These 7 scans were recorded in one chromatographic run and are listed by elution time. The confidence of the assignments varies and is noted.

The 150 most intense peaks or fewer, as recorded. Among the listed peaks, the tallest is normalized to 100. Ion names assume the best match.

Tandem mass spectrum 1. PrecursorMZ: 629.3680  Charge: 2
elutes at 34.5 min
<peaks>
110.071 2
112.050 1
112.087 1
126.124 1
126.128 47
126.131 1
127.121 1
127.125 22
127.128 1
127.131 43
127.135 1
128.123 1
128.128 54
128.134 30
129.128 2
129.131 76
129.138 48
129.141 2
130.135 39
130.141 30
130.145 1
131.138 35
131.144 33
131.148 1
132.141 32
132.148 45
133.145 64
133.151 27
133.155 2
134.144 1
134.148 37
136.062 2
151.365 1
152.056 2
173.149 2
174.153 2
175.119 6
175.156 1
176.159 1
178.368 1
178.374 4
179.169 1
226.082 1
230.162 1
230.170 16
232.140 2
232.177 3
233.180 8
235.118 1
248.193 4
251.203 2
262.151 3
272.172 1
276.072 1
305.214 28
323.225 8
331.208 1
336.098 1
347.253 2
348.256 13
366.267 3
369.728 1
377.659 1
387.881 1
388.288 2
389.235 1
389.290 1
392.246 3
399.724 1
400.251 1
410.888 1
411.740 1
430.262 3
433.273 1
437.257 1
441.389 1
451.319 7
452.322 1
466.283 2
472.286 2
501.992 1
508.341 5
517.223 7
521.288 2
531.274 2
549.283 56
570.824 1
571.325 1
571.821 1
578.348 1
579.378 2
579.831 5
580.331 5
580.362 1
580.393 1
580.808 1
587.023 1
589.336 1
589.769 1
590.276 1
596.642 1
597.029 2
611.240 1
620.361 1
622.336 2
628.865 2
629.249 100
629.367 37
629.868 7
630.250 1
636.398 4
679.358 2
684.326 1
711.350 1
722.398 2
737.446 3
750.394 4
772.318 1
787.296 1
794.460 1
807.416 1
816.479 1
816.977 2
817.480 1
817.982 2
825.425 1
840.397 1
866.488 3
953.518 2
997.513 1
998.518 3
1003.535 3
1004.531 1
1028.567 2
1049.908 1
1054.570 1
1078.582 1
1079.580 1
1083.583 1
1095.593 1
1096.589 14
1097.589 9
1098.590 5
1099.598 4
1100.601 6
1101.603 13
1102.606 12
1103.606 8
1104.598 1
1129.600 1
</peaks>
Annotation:
451.319: y1 +K(tmtpro)
508.341: y2 +G
579.378: y3 +A
636.398: y4 +G
737.446: y5 +T
866.488: y6 +E
392.246: b1 +(tmtpro)-S
521.288: b2 +E
622.336: b3 +T
679.358: b4 +G
750.394: b5 +A
807.416: b6 +G
722.398: a5
620.361: p-18^2
629.367: p^2
305.214: tag ion
126.124: reporter ion
126.128: reporter ion
126.131: reporter ion
127.121: reporter ion
127.125: reporter ion
127.128: reporter ion
127.131: reporter ion
127.135: reporter ion
128.123: reporter ion
128.128: reporter ion
128.134: reporter ion
129.128: reporter ion
129.131: reporter ion
129.138: reporter ion
129.141: reporter ion
130.135: reporter ion
130.141: reporter ion
130.145: reporter ion
131.138: reporter ion
131.144: reporter ion
131.148: reporter ion
132.141: reporter ion
132.148: reporter ion
133.145: reporter ion
133.151: reporter ion
133.155: reporter ion
134.144: reporter ion
134.148: reporter ion
452.322: y1 M+1
629.868: p^2 M+1
Peptide: (tmtpro)-SETGAGK(tmtpro)
Confidence: 80%
Competing matches: other - 20%

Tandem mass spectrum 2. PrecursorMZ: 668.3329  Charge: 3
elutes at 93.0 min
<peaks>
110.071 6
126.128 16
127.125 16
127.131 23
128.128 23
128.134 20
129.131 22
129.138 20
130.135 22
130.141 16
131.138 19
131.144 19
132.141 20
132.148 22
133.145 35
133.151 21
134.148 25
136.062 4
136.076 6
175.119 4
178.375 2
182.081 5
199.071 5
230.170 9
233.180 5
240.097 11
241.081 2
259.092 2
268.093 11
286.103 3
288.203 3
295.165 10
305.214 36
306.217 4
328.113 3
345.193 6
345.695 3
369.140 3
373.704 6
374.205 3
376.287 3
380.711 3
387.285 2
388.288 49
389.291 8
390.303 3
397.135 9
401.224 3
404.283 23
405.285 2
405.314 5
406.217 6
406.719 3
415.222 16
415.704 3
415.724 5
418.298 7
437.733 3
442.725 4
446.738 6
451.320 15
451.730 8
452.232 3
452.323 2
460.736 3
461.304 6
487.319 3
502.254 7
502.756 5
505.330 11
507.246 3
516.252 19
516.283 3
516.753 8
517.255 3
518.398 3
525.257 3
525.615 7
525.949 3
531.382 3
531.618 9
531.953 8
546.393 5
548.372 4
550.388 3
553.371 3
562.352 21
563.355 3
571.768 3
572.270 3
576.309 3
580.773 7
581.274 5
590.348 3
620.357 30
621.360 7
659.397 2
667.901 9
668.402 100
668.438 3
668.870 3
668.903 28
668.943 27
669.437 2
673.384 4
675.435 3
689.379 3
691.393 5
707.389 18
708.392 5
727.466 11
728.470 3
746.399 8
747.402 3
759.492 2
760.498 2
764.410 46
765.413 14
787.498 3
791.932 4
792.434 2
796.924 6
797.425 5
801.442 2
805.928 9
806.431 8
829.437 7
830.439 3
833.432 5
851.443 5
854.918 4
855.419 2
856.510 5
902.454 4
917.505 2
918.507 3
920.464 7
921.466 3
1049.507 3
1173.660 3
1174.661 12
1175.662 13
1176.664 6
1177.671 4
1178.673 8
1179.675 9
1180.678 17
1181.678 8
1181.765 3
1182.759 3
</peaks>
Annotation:
182.081: y1 +Y
295.165: y2 +L
727.466: y3 +K(tmtpro)
856.510: y4 +E
404.283: b1 +(tmtpro)-V
505.330: b2 +T
620.357: b3 +D
707.389: b4 +S
764.410: b5 +G
851.443: b6 +S
854.918: b10^2
487.319: b2-18
689.379: b4-18
746.399: b5-18
833.432: b6-18
920.464: b7-98
1049.507: b8-98
805.928: b10-98^2
902.454: b11-18^2
376.287: a1
673.384: internal EEK(tmtpro)-18
675.435: internal EK(tmtpro)L
691.393: internal EEK(tmtpro)
136.076: immonium Y
305.214: tag ion
126.128: reporter ion
127.125: reporter ion
127.131: reporter ion
128.128: reporter ion
128.134: reporter ion
129.131: reporter ion
129.138: reporter ion
130.135: reporter ion
130.141: reporter ion
131.138: reporter ion
131.144: reporter ion
132.141: reporter ion
132.148: reporter ion
133.145: reporter ion
133.151: reporter ion
134.148: reporter ion
306.217: tag ion M+1
405.285: b1 M+1
621.360: b3 M+1
708.392: b4 M+1
728.470: y3 M+1
747.402: b5-18 M+1
765.413: b5 M+1
806.431: b10-98^2 M+1
855.419: b10^2 M+1
921.466: b7-98 M+1
Peptide: (tmtpro)-VTDSGSS(ph)EEK(tmtpro)LY
Confidence: 95%
Error: -1.2 ppm

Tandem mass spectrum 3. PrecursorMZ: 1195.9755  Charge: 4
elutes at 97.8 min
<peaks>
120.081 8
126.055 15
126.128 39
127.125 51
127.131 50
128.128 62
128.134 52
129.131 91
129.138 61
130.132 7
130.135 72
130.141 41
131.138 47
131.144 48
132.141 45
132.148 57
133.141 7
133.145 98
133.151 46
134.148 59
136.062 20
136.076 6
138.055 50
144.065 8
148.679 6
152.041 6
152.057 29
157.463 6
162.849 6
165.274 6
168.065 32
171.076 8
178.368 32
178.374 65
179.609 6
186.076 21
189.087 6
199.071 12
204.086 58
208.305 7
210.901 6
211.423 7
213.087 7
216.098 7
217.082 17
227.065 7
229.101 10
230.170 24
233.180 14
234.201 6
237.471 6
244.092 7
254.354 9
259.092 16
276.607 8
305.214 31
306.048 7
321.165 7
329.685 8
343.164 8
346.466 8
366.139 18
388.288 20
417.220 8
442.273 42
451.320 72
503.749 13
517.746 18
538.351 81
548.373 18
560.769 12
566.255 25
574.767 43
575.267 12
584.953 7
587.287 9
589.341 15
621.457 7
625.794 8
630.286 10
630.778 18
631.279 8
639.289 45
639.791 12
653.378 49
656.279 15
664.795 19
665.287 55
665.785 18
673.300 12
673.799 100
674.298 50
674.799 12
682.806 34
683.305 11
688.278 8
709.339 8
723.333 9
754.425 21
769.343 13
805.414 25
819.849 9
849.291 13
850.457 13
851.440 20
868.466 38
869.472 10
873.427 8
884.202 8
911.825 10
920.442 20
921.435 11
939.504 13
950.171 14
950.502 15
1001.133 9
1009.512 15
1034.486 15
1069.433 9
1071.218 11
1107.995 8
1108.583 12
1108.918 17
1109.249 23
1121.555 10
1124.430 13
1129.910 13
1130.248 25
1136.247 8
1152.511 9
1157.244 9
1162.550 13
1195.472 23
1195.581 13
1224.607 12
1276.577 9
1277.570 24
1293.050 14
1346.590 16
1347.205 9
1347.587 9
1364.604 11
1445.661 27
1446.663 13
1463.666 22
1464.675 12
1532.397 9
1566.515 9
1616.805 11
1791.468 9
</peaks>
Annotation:
451.320: y1 +K(tmtpro)
538.351: y2 +S
653.378: y3 +D
754.425: y4 +T
868.466: y5 +N
939.504: y6 +A
442.273: b1 +(tmtpro)-H
589.341: b2 +F
805.414: b4 +SE
920.442: b5 +D
1034.486: b6 +N
517.746: b6^2
574.767: b7^2 +N
1277.570: b8 +E
639.289: b8^2
1364.604: b9 +S
682.806: b9^2
1463.666: b10 +V
850.457: y5-18
851.440: y5-17
1009.512: y7-17
1224.607: y9-98
329.685: b3-18^2
566.255: b7-17^2
630.286: b8-18^2
630.778: b8-17^2
1346.590: b9-18
673.799: b9-18^2
1445.661: b10-18
723.333: b10-18^2
189.087: internal SE-28
199.071: internal SE-18
216.098: internal NT
217.082: internal SE
229.101: internal PM
244.092: internal NE
120.081: immonium F
305.214: tag ion
126.128: reporter ion
127.125: reporter ion
127.131: reporter ion
128.128: reporter ion
128.134: reporter ion
129.131: reporter ion
129.138: reporter ion
130.132: reporter ion
130.135: reporter ion
130.141: reporter ion
131.138: reporter ion
131.144: reporter ion
132.141: reporter ion
132.148: reporter ion
133.141: reporter ion
133.145: reporter ion
133.151: reporter ion
134.148: reporter ion
575.267: b7^2 M+1
631.279: b8-17^2 M+1
639.791: b8^2 M+1
674.298: b9-18^2 M+1
674.799: b9-18^2 M+2
683.305: b9^2 M+1
869.472: y5 M+1
1347.587: b9-18 M+1
1446.663: b10-18 M+1
1464.675: b10 M+1
Peptide: (tmtpro)-HFSEDNNESVPMEC(cam)DSFC(cam)SDQNES(ph)EVES(ph)SANTDSK(tmtpro) via the M+1 peak
Confidence: 15%
Competing matches: (tmtpro)-HFSEDNNESVPMEC(cam)DS(ph)FC(cam)S(ph)DQNESEVESSANTDSK(tmtpro) via the M+1 peak - 15%; (tmtpro)-HFSEDNNESVPMEC(cam)DS(ph)FC(cam)SDQNES(ph)EVESSANTDSK(tmtpro) via the M+1 peak - 10%; (tmtpro)-HFSEDNNESVPMEC(cam)DS(ph)FC(cam)SDQNESEVES(ph)SANTDSK(tmtpro) via the M+1 peak - 10%; other - 50%

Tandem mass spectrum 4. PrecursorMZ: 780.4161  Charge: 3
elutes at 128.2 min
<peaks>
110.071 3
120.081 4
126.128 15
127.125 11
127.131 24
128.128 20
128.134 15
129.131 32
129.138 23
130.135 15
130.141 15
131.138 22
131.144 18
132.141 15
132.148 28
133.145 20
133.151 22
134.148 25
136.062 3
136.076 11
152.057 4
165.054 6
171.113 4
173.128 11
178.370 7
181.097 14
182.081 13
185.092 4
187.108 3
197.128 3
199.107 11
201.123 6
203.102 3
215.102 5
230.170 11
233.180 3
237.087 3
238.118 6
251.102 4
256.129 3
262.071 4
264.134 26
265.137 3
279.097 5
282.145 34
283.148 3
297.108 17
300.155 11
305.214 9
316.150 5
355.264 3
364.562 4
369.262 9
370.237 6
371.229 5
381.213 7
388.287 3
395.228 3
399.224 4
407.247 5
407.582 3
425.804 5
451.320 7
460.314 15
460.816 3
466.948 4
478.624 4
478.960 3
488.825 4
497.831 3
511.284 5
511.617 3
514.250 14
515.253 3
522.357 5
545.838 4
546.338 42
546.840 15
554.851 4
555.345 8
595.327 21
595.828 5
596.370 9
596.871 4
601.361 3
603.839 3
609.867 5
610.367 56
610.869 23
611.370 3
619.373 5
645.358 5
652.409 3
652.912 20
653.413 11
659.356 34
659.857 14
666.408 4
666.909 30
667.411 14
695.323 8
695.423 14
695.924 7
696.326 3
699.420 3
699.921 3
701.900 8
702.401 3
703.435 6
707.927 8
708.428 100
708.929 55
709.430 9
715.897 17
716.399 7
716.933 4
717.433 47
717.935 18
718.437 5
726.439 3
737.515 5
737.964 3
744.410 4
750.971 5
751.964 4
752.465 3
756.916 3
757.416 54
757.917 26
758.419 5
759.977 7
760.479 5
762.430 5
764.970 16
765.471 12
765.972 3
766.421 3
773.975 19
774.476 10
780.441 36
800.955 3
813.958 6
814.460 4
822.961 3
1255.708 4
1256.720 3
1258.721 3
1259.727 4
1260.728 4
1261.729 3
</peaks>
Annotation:
182.081: y1 +Y
297.108: y2 +D
695.323: y6
737.515: b1 +(tmtpro)-K(tmtpro)
369.262: b1^2
425.804: b2^2 +L
595.327: b5^2 +S(ph)GD
659.356: b6^2 +Q
715.897: b7^2 +I
766.421: b8^2 +T
822.961: b9^2 +L
279.097: y2-18
460.314: b3-98^2
488.825: b4-98^2
546.338: b5-98^2
610.367: b6-98^2
666.909: b7-98^2
717.433: b8-98^2
757.416: b8-18^2
773.975: b9-98^2
813.958: b9-18^2
171.113: internal PT-28
173.128: internal TV-28
181.097: internal PT-18
185.092: internal TT-18
187.108: internal VD-28
199.107: internal PT
201.123: internal TV
203.102: internal TT
215.102: internal VD
282.145: internal PTT-18
300.155: internal PTT
316.150: internal TVD
399.224: internal PTTV
514.250: internal PTTVD
136.076: immonium Y
305.214: tag ion
126.128: reporter ion
127.125: reporter ion
127.131: reporter ion
128.128: reporter ion
128.134: reporter ion
129.131: reporter ion
129.138: reporter ion
130.135: reporter ion
130.141: reporter ion
131.138: reporter ion
131.144: reporter ion
132.141: reporter ion
132.148: reporter ion
133.145: reporter ion
133.151: reporter ion
134.148: reporter ion
283.148: internal PTT-18 M+1
460.816: b3-98^2 M+1
515.253: internal PTTVD M+1
546.840: b5-98^2 M+1
595.828: b5^2 M+1
610.869: b6-98^2 M+1
611.370: b6-98^2 M+2
659.857: b6^2 M+1
667.411: b7-98^2 M+1
696.326: y6 M+1
716.399: b7^2 M+1
717.935: b8-98^2 M+1
718.437: b8-98^2 M+2
757.917: b8-18^2 M+1
758.419: b8-18^2 M+2
774.476: b9-98^2 M+1
814.460: b9-18^2 M+1
Peptide: (tmtpro)-K(tmtpro)LS(ph)GDQITLPTTVDY
Confidence: 99%
Error: -2.3 ppm

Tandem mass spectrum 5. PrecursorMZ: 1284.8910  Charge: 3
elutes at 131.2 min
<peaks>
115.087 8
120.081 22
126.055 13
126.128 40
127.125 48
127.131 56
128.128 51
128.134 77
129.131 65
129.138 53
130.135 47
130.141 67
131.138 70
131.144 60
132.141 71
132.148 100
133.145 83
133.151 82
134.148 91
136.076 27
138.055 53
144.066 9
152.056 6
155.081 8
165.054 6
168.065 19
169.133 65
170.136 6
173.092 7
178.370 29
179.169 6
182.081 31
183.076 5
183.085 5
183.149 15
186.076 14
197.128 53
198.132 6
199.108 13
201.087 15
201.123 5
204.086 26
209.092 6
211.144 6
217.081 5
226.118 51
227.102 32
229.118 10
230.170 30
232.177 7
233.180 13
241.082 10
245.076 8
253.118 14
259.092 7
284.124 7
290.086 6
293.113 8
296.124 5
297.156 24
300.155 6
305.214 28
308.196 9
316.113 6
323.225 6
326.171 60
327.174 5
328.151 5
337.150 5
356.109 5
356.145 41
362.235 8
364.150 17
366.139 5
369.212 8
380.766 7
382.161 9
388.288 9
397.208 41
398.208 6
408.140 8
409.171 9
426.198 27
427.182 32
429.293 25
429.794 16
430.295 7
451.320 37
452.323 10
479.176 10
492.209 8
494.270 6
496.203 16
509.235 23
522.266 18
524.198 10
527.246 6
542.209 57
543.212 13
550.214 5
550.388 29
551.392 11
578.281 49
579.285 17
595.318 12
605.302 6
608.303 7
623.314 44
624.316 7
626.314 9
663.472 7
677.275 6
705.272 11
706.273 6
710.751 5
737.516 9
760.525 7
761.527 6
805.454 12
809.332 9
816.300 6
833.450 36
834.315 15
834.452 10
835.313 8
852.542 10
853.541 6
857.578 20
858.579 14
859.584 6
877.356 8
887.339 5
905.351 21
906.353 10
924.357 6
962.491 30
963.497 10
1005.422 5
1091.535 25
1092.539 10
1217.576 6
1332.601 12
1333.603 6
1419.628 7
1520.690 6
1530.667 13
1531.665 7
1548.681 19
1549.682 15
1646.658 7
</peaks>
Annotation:
182.081: y1 +Y
253.118: y2 +A
382.161: y3 +E
578.281: y5 +PV
362.235: b1 +(tmtpro)-G
522.266: b2 +C(cam)
623.314: b3 +T
833.450: b5 +PI
962.491: b6 +E
1091.535: b7 +E
1646.658: b12
364.150: y3-18
605.302: b3-18
1217.576: b9-98
1332.601: b10-98
1419.628: b11-98
1548.681: b12-98
494.270: a2
595.318: a3
805.454: a5
297.156: internal PQA
300.155: internal EAV
316.113: internal EEG
326.171: internal VPE
356.145: internal PEE
397.208: internal EAVP
408.140: internal DYE
426.198: internal EPQA
427.182: internal PEEA
479.176: internal EADY
527.246: internal PQAET
542.209: internal PEEAD
626.314: internal PQAETV
705.272: internal PEEADY
136.076: immonium Y
305.214: tag ion
126.128: reporter ion
127.125: reporter ion
127.131: reporter ion
128.128: reporter ion
128.134: reporter ion
129.131: reporter ion
129.138: reporter ion
130.135: reporter ion
130.141: reporter ion
131.138: reporter ion
131.144: reporter ion
132.141: reporter ion
132.148: reporter ion
133.145: reporter ion
133.151: reporter ion
134.148: reporter ion
183.085: y1 M+1
327.174: internal VPE M+1
398.208: internal EAVP M+1
543.212: internal PEEAD M+1
579.285: y5 M+1
624.316: b3 M+1
706.273: internal PEEADY M+1
834.452: b5 M+1
963.497: b6 M+1
1092.539: b7 M+1
1333.603: b10-98 M+1
1549.682: b12-98 M+1
Peptide: (tmtpro)-GC(cam)TPIEEGS(ph)DSEPQAETVPEEADYEAVPVEAY
Confidence: 55%
Competing matches: (tmtpro)-GC(cam)TPIEEGSDS(ph)EPQAETVPEEADYEAVPVEAY - 35%

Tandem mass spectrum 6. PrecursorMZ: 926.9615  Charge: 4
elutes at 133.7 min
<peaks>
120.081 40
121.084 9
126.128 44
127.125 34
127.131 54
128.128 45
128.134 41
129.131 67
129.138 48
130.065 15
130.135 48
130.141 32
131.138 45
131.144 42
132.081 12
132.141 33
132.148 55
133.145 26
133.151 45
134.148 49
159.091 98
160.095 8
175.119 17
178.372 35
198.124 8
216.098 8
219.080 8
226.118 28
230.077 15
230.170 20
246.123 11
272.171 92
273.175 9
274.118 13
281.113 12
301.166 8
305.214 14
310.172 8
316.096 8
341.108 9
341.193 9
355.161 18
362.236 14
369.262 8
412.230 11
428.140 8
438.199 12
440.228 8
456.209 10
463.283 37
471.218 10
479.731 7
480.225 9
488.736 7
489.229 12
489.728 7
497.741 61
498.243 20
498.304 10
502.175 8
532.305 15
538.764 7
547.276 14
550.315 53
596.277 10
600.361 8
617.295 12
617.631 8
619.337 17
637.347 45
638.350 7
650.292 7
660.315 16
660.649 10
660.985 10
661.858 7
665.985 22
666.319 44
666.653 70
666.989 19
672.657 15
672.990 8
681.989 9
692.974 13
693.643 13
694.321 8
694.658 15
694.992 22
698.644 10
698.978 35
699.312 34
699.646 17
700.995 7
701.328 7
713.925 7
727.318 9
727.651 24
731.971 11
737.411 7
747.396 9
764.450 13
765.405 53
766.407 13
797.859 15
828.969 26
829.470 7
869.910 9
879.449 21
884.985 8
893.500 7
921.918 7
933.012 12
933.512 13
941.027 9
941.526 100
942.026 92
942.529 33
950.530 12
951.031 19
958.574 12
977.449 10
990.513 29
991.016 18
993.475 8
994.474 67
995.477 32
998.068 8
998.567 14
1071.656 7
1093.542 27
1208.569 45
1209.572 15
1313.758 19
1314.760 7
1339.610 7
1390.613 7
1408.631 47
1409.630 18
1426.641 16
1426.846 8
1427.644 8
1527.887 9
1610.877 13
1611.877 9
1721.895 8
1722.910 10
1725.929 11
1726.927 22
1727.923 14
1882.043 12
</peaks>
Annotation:
175.119: y1 +R
272.171: y2 +P
990.513: y14^2
362.236: b1 +(tmtpro)-G
463.283: b2 +T
550.315: b3 +S
637.347: b4 +S
765.405: b5 +Q
879.449: b6 +N
994.474: b7 +D
1093.542: b8 +V
1208.569: b9 +D
1339.610: b10 +M
1426.641: b11 +S
341.193: y3-98
412.230: y4-98
958.574: y6-98
1071.656: y7-98
600.361: y8-98^2
1313.758: y9-98
1426.846: y10-98
713.925: y10-98^2
1527.887: y11-98
764.450: y11-98^2
828.969: y12-98^2
1882.043: y14-98
941.526: y14-98^2
998.068: y15-98^2
532.305: b3-18
619.337: b4-18
747.396: b5-18
977.449: b7-17
1408.631: b11-18
737.411: a5
198.124: internal PQ-28
216.098: internal SQ
219.080: internal MS
226.118: internal PQ
230.077: internal ND
246.123: internal SW-28
274.118: internal SW
355.161: internal PQE
456.209: internal PQET
159.091: immonium W
305.214: tag ion
126.128: reporter ion
127.125: reporter ion
127.131: reporter ion
128.128: reporter ion
128.134: reporter ion
129.131: reporter ion
129.138: reporter ion
130.135: reporter ion
130.141: reporter ion
131.138: reporter ion
131.144: reporter ion
132.141: reporter ion
132.148: reporter ion
133.145: reporter ion
133.151: reporter ion
134.148: reporter ion
160.095: immonium W M+1
273.175: y2 M+1
638.350: b4 M+1
766.407: b5 M+1
829.470: y12-98^2 M+1
942.026: y14-98^2 M+1
942.529: y14-98^2 M+2
991.016: y14^2 M+1
995.477: b7 M+1
998.567: y15-98^2 M+1
1209.572: b9 M+1
1314.760: y9-98 M+1
1409.630: b11-18 M+1
1427.644: b11 M+1
Peptide: (tmtpro)-GTSSQNDVDMSWIPQETLNQINK(tmtpro)AS(ph)PR
Confidence: 99%
Error: +0.2 ppm

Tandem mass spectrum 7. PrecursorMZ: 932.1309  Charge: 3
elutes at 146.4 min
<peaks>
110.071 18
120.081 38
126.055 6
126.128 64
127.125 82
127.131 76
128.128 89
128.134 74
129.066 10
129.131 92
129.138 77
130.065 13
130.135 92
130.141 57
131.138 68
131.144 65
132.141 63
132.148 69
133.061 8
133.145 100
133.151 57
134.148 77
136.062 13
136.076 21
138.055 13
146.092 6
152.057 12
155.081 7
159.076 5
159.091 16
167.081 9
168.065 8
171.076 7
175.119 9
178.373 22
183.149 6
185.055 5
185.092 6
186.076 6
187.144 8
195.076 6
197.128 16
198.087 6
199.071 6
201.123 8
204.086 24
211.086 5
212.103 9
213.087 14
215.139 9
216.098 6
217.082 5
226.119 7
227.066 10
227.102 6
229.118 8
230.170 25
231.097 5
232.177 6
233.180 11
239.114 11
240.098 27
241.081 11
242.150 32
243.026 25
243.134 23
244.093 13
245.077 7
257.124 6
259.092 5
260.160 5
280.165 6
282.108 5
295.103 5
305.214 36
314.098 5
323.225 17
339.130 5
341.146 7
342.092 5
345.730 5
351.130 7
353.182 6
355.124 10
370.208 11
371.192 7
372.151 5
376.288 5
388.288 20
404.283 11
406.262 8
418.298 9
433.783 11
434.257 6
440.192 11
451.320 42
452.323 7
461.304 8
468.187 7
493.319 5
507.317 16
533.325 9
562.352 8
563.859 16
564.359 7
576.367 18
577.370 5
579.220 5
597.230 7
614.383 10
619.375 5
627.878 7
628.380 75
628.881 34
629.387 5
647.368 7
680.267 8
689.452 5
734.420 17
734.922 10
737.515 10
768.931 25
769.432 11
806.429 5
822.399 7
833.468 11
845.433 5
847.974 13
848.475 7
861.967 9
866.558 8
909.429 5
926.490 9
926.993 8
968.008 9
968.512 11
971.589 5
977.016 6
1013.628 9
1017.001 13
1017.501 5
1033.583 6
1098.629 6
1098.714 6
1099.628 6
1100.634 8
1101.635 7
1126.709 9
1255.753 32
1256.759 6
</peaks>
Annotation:
260.160: y2 +QL
845.433: y7
737.515: b1 +(tmtpro)-K(tmtpro)
866.558: b2 +E
433.783: b2^2
1013.628: b3 +F
507.317: b3^2
1126.709: b4 +L
563.859: b4^2
1255.753: b5 +E
628.380: b5^2
734.420: b7^2 +PD
242.150: y2-18
243.134: y2-17
370.208: y3-18
371.192: y3-17
619.375: b5-18^2
768.931: b8-98^2
861.967: b9-98^2
926.490: b10-98^2
977.016: b11-98^2
1017.001: b11-18^2
1098.714: a4
372.151: internal DQQ
120.081: immonium F
159.091: immonium W
305.214: tag ion
126.128: reporter ion
127.125: reporter ion
127.131: reporter ion
128.128: reporter ion
128.134: reporter ion
129.131: reporter ion
129.138: reporter ion
130.135: reporter ion
130.141: reporter ion
131.138: reporter ion
131.144: reporter ion
132.141: reporter ion
132.148: reporter ion
133.145: reporter ion
133.151: reporter ion
134.148: reporter ion
564.359: b4^2 M+1
628.881: b5^2 M+1
629.387: b5^2 M+2
734.922: b7^2 M+1
769.432: b8-98^2 M+1
926.993: b10-98^2 M+1
1017.501: b11-18^2 M+1
1256.759: b5 M+1
Peptide: (tmtpro)-K(tmtpro)EFLEPDS(ph)WETLDQQQL
Confidence: 99%
Error: -1.8 ppm

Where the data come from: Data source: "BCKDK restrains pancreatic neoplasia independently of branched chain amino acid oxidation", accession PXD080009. The sample was prepared from Mus musculus. Mouse pancreas tissue from a KRAS G12D PanIN model was analysed to study the role of BCKDK and BCKDH complex loss in pancreatic neoplasia. Phosphopeptides were enriched and quantified with TMT 16-plex labelling. Sample details: material: pancreas tissue; extract: phosphopeptide enrichment (Fe-NTA). Proteolytic enzyme: trypsin. Spectra from Orbitrap Fusion Lumos, fragmentation method HCD.